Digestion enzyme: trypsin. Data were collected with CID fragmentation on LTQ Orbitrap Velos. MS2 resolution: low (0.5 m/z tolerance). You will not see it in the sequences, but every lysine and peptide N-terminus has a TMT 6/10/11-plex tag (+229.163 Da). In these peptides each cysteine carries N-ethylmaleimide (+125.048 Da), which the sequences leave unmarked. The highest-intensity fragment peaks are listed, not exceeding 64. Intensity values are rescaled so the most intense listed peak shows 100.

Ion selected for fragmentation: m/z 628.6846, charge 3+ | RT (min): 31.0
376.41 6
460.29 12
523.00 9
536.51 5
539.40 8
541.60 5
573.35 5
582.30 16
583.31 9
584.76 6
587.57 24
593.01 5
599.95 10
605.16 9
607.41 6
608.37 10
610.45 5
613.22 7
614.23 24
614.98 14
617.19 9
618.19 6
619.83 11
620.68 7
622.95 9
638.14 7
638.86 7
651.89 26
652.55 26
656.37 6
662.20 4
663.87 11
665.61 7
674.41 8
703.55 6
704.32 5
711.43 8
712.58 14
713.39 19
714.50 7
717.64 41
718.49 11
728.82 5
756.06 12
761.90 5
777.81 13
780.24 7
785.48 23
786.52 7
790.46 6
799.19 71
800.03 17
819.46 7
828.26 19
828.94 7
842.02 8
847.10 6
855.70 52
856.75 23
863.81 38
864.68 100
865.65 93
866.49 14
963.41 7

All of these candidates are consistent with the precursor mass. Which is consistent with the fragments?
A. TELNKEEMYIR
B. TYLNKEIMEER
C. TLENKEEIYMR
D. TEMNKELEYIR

Option A.

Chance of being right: 99%
Fragment assignments:
* 799.19 = b9(2+)
* 855.70 = b10(2+)
* 717.64 = b8(2+)
* 651.89 = b7(2+)
* 587.57 = b6(2+)
* 582.30 = y4
* 777.81 = y10(2+)
* 460.29 = b2
* 523.00 = b5(2+)
* 622.95 = precursor-H2O(3+)
* 711.43 = y5
* 656.37 = y8(2+)
* 573.35 = b3